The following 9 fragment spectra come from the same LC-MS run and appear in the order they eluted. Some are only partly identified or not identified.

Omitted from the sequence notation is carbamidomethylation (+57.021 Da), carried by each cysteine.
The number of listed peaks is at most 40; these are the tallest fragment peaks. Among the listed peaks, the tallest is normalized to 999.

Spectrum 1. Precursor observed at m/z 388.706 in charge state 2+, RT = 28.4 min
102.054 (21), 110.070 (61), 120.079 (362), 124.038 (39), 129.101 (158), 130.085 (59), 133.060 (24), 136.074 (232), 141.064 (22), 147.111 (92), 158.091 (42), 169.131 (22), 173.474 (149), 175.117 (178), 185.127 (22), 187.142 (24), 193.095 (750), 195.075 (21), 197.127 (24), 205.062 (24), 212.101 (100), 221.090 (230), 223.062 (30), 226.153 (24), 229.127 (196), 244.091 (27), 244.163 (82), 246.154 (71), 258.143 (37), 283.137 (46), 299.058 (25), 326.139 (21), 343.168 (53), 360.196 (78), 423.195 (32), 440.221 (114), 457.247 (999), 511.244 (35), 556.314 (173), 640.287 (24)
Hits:
1) GYVPNAR | 99%
Cleavages seen: 5 of 6
Order not fixed by the main ion series: G1-Y2
Peak annotations: y(4) at 457.247, a(2) at 193.095, immonium Y at 136.074, b(2) at 221.090, y(4)^2+ at 229.127, y(1) at 175.117, y(5) at 556.314, y(4)-17 at 440.221, int(PN) at 212.101, y(3) at 360.196, y(2) at 246.154, y(3)-17 at 343.168, int(PNA) at 283.137, y(1)-17 at 158.091, int(VP) at 197.127, int(VP-28) at 169.131

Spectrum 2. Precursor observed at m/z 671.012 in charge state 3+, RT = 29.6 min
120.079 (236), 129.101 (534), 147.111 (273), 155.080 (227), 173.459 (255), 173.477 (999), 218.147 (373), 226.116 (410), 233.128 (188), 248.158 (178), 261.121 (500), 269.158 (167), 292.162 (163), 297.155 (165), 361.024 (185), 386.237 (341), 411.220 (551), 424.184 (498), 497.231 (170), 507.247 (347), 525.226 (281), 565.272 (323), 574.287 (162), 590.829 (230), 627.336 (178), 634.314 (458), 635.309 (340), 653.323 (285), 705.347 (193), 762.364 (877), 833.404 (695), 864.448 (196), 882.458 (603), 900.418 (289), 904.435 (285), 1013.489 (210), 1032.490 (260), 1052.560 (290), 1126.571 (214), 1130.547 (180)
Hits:
1) KTGVPGSPGTPGAAAGAGSQGSAK | 90%
Cleavages seen: 11 of 23
Order not fixed by the main ion series: K1-V4, P5-S7, P8-T10, G12-A13, G18-S22
Peak annotations: y(9) at 762.364, y(10) at 833.404, b(10) at 882.458, y(1)-18 at 129.101, y(7) at 634.314, int(PGA) at 226.116, y(2) at 218.147, b(4) at 386.237, y(16)-18^2+ at 635.309, y(14)^2+ at 565.272, y(11) at 904.435, y(1) at 147.111, y(13) at 1032.490, b(10)-18 at 864.448, y(8) at 705.347, b(7) at 627.336, int(PGSPGT) at 497.231, b(3)-18 at 269.158

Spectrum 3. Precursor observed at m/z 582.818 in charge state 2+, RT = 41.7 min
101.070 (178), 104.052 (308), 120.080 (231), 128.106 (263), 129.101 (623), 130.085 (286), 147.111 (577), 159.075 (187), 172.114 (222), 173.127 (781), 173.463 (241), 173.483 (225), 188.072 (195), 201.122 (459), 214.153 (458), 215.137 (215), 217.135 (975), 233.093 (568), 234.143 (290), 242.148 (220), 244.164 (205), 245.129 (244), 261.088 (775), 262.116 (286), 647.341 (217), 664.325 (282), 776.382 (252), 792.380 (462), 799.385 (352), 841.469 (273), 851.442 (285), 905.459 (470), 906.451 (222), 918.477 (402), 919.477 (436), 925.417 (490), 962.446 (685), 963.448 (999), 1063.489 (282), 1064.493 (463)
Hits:
1) AGGKDFLETVK | 60%
Peak annotations: y(1)-18 at 129.101, y(1) at 147.111, y(1)-17 at 130.085, y(7) at 851.442, immonium F at 120.080, a(2) at 101.070

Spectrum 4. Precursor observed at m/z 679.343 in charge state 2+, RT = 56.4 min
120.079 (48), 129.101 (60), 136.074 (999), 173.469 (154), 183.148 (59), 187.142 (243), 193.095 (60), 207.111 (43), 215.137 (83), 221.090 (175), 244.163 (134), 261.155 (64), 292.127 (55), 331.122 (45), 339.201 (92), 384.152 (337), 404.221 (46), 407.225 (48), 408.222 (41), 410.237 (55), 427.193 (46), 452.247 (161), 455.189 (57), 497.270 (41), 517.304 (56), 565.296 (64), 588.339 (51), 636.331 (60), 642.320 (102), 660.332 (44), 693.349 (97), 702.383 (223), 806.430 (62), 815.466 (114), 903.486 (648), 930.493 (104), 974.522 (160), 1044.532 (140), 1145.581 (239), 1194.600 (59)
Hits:
1) YGYAPIQASYPK | 99%
Cleavages seen: 9 of 11
Order not fixed by the main ion series: A8-S9, P11-K12
Peak annotations: immonium Y at 136.074, y(8) at 903.486, b(3) at 384.152, b(2) at 221.090, y(8)^2+ at 452.247, y(9) at 974.522, y(2) at 244.163, y(6) at 693.349, int(PIQ) at 339.201, y(5) at 565.296, y(7) at 806.430, y(1)-18 at 129.101, a(2) at 193.095, y(11) at 1194.600, b(4) at 455.189, int(APIQ) at 410.237, int(GYA) at 292.127, y(3) at 407.225, a(4) at 427.193, int(PIQASY) at 660.332, int(PIQAS) at 497.270

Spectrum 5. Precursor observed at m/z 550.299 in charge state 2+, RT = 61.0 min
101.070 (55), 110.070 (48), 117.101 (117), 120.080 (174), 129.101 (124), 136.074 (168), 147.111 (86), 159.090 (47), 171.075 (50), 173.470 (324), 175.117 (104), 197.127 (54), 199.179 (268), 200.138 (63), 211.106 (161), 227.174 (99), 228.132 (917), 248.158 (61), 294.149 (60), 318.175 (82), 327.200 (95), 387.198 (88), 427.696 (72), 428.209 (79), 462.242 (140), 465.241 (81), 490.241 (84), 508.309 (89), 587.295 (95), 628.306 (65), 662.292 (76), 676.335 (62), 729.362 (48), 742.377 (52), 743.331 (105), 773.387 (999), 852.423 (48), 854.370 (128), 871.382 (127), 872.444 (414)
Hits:
1) VQVPVDWTR | 99%
Cleavages seen: 5 of 8
Order not fixed by the main ion series: V1-Q2, V5-D6, W7-T8
Peak annotations: y(6) at 773.387, b(2) at 228.132, b(2)-17 at 211.106, y(3) at 462.242, y(1) at 175.117, b(3) at 327.200, y(6)^2+ at 387.198, a(2) at 200.138, y(5) at 676.335, immonium Q at 101.070, int(VP) at 197.127, immonium W at 159.090
Further peaks fit a co-eluting peptide: LLQDYFNGK (2+, m/z 549.29): y(1) at 147.111, b(2) at 227.174, y(3) at 318.175, y(4) at 465.241, y(5) at 628.306, y(6) at 743.331, y(7) at 871.382

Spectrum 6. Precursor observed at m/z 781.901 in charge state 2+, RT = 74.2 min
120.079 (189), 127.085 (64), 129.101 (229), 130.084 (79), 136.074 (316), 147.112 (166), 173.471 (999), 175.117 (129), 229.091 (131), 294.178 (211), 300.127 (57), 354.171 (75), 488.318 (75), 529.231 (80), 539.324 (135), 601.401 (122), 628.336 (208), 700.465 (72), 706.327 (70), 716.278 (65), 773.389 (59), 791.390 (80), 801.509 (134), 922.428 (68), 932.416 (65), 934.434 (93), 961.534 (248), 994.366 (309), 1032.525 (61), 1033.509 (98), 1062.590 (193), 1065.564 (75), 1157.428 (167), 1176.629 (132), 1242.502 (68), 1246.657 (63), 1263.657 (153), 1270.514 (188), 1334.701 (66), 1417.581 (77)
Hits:
1) GGNASNTCTVLSLLR | 99%
Cleavages seen: 10 of 14
Order not fixed by the main ion series: G1-N3, S12-L14
Peak annotations: y(8) at 961.534, y(9) at 1062.590, y(11) at 1263.657, y(7) at 801.509, y(10) at 1176.629, b(3) at 229.091, y(1) at 175.117, y(5) at 601.401, y(4) at 488.318, y(6) at 700.465, y(12) at 1334.701, precursor-17^2+ at 773.389, b(4) at 300.127

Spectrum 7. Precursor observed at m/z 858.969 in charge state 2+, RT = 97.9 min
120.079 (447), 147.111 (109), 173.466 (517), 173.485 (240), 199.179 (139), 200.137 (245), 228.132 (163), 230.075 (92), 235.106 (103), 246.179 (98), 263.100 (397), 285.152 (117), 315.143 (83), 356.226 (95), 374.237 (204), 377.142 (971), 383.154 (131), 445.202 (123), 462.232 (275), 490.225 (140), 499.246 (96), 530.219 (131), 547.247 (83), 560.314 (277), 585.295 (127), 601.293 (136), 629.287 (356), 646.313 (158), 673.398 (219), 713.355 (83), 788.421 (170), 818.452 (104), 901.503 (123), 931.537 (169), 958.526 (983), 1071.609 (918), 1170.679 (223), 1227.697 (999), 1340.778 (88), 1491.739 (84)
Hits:
1) FDNIGVIGLDLWQVK | 99%
Cleavages seen: 13 of 14
Order not fixed by the main ion series: F1-D2
Peak annotations: y(11) at 1227.697, y(8) at 958.526, b(3) at 377.142, y(9) at 1071.609, immonium F at 120.079, b(2) at 263.100, b(6)-17 at 629.287, y(4) at 560.314, a(4) at 462.232, int(NI-28) at 200.137, y(10) at 1170.679, y(5) at 673.398, y(3) at 374.237, y(6) at 788.421, int(NI) at 228.132, b(6) at 646.313, b(4) at 490.225, b(5)-17 at 530.219, y(7) at 901.503, int(NIG) at 285.152, y(1) at 147.111, a(2) at 235.106, y(2) at 246.179, y(3)-18 at 356.226, int(DN) at 230.075, y(12) at 1340.778, int(WQ) at 315.143, b(5) at 547.247

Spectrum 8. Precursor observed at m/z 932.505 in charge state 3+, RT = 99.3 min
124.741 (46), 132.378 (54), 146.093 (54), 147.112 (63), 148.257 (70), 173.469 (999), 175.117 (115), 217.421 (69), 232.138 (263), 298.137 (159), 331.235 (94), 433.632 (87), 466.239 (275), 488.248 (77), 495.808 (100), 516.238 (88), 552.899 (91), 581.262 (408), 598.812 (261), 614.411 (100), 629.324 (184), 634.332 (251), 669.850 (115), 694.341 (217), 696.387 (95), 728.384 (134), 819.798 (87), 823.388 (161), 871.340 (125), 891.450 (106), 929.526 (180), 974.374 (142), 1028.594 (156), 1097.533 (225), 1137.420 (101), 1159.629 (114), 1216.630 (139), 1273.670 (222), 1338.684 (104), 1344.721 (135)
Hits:
1) VAGALQGVQGSEVAAIAGGMVDAEALVALK | 90%
Cleavages seen: 12 of 29
Order not fixed by the main ion series: V1-V8, Q9-E12, V13-A15, D22-E24, A25-V27, A28-L29
Peak annotations: b(12) at 1097.533, y(13) at 1273.670, y(9) at 929.526, y(10) at 1028.594, y(12) at 1216.630, y(14) at 1344.721, y(11) at 1159.629, b(15) at 1338.684, y(6) at 614.411, b(8) at 696.387, y(3) at 331.235, y(1) at 147.112

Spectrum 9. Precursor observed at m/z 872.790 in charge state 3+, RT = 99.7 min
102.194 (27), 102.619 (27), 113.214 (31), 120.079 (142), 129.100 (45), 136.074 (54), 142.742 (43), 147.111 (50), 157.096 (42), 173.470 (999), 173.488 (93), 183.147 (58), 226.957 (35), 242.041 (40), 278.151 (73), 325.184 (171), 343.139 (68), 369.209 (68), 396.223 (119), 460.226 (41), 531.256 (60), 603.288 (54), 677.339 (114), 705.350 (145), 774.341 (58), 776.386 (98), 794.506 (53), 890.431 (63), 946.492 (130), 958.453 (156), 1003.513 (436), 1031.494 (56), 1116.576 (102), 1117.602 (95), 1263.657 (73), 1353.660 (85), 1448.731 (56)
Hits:
1) LSCVAAGDLAPINAFIGGLAAQEVMK | 90%
Cleavages seen: 12 of 25
Order not fixed by the main ion series: L1-A5, A6-D8, L9-A10, P11-I12, N13-A14, G18-L19, A21-V24
Peak annotations: y(10) at 1003.513, int(PIN) at 325.184, b(10) at 958.453, y(6) at 705.350, immonium F at 120.079, y(9) at 946.492, y(11) at 1116.576, y(7) at 776.386, b(14) at 1353.660, y(12) at 1263.657, y(2) at 278.151, b(3)-18 at 343.139, b(5) at 531.256, b(8) at 774.341, y(14) at 1448.731, y(1) at 147.111, y(1)-18 at 129.100

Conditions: In terms of species, the sample is from Labeo rohita. Conditions of this sample: material: intestine tissue; treatment: vehicle (PBS injection); time: 48 hours post infection. Digestion: trypsin. Measured on Orbitrap Fusion (HCD).